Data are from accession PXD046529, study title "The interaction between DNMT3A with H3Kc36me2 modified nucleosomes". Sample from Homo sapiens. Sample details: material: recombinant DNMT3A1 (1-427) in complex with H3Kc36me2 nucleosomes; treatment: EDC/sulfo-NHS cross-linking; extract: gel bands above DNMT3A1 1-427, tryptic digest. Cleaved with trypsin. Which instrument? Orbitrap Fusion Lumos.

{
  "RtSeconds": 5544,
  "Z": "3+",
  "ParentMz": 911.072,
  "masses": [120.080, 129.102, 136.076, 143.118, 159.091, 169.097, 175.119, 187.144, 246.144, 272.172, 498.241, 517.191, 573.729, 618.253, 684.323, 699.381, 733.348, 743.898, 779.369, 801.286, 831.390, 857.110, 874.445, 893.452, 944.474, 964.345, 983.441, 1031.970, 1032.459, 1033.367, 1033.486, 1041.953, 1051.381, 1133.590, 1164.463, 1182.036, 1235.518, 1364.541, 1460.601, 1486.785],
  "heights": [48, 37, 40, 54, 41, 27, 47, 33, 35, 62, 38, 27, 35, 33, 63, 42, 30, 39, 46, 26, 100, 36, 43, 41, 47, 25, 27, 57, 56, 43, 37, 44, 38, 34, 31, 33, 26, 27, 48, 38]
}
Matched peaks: 120.080 immonium F, 779.369 y7, 1033.367 b9-18, 136.076 immonium Y, 1051.381 b9, 573.729 b10-18(2+), 246.144 y2, 618.253 b11(2+), 1164.463 b10, 517.191 b9-18(2+), 1364.541 b12, 1235.518 b11, 801.286 b7, 964.345 b8
Rank 1: HM[+15.9949]NADTDYSIAEAAFNKGETAMTIN
Probability: 0.90
PTMs: oxidation on M2 | Molecular formula: C114H175N31O43S2 | Theoretical neutral mass: 2730.1901 Da | Intensity explained: 29% | From protein: Maltose/maltodextrin-binding periplasmic protein (malE, P0AEX9) | Location: 229-253 | Neutral mass: 2730.194 Da | Termini: one end was not made by the enzyme